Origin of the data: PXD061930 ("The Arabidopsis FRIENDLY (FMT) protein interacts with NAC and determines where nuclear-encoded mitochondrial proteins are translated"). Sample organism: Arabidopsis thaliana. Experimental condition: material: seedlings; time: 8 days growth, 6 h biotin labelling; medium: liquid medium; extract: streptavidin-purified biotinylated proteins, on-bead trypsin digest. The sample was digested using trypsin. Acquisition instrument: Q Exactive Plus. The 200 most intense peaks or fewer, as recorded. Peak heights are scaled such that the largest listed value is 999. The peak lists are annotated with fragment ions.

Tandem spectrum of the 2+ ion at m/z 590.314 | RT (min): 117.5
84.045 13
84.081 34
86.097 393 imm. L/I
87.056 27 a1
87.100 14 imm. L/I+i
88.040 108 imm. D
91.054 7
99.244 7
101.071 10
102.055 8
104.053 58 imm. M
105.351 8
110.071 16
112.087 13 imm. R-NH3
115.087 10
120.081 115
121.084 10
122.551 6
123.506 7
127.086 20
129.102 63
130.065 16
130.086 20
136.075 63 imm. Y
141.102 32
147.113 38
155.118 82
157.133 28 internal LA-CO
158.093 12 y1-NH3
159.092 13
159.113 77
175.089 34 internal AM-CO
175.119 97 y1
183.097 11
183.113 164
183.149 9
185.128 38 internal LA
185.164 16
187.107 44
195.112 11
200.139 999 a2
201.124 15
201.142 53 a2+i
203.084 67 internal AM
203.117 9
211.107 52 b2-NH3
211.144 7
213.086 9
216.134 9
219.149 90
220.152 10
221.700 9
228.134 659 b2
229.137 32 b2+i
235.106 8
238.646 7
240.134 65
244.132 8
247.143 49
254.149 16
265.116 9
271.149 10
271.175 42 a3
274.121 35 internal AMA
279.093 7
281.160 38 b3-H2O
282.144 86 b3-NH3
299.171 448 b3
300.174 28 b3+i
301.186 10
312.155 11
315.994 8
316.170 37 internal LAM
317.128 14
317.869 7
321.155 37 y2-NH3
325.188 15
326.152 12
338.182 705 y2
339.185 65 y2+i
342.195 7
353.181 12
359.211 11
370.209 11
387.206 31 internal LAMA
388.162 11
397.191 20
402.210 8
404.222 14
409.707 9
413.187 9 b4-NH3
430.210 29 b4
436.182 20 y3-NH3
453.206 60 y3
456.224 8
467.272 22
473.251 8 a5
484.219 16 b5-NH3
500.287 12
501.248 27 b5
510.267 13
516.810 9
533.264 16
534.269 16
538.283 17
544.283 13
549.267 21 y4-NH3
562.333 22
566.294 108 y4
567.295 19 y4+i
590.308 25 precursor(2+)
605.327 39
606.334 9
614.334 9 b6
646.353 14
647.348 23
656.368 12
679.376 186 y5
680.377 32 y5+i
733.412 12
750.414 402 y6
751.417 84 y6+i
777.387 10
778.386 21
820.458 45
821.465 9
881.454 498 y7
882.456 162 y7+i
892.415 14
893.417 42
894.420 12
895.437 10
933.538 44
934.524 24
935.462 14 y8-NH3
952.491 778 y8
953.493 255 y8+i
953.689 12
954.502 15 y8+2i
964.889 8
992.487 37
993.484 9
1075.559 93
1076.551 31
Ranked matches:
1. NLAMAIIDYR | confident
PTMs: none; Elemental formula: C52H86N14O15S; Intensity explained: 77%; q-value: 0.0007; Specificity: one end was not made by the enzyme